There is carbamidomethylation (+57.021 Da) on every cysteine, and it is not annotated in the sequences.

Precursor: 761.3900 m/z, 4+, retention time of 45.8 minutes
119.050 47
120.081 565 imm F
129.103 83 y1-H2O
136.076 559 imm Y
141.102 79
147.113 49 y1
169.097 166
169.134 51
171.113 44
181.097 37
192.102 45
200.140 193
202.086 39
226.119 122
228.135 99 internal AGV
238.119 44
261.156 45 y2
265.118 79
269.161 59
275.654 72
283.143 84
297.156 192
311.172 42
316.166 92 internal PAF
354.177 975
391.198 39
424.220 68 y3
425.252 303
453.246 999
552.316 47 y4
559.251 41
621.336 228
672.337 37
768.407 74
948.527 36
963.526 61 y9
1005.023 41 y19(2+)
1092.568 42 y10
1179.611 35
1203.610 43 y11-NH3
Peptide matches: {"(ac)-AGGAGVPAFYTPTGYGTLVQEGGSPIKYNK": "high, 90%"}
Theoretical neutral mass: 3041.5135 Da
Precursor error: +5.7 ppm
Explained intensity: 30%
Bonds covered: 7 of 29
Species: Homo sapiens
Neutral mass: 3041.531 Da
Residues the ladder does not order: A1-T11, P12-Q20, G22-I26

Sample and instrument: The sample analysed here came from Homo sapiens. Protease: trypsin. Peptide fragmentation: HCD.